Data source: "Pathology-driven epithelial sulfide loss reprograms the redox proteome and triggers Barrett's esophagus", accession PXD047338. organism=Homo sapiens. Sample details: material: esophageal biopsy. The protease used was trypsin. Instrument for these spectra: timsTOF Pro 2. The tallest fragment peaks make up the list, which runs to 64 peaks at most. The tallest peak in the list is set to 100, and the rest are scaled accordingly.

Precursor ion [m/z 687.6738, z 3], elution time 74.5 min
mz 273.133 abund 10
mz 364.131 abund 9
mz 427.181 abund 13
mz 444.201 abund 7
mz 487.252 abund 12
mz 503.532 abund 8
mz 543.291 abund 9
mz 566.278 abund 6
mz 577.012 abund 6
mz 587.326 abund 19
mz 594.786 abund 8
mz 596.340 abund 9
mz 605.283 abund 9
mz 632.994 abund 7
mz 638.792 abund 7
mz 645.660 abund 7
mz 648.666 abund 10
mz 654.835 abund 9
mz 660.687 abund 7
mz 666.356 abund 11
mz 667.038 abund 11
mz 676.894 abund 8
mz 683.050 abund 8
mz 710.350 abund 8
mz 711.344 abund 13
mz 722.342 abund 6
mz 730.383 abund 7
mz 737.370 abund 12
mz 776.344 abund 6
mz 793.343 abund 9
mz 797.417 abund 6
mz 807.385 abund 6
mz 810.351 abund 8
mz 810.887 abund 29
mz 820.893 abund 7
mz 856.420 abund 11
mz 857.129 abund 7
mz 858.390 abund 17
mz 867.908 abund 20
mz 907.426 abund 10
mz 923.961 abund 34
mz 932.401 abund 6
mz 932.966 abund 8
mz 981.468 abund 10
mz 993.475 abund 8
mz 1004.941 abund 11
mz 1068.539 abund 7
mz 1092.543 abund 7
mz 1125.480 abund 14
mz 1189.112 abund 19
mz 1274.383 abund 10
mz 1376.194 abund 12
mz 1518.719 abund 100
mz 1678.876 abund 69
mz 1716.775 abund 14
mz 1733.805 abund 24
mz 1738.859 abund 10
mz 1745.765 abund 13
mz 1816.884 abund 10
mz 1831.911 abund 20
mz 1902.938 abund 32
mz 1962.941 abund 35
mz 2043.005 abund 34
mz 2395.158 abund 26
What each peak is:
427.181: int PDVD
587.326: y4
594.786: b11-NH3^2
711.344: y12^2
856.420: y7
858.390: y15-H2O^2
923.961: y16^2
981.468: y17^2
993.475: y8
1068.539: b10
1092.543: y9
1518.719: y13
1716.775: y15-NH3
1733.805: y15
Interpretation: VDINTPDVDVHGPDW(+3.99)HLK
Assignment confidence: good
Modified residues: oxidation to kynurenine on W15; Elemental formula: C91H137N25O30; Theoretical neutral mass: 2059.9963 Da; Error: +1.6 ppm; Bonds covered: 9 of 17; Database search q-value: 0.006; From protein: Neuroblast differentiation-associated protein AHNAK (AHNAK, Q09666); Position in protein: 4762-4779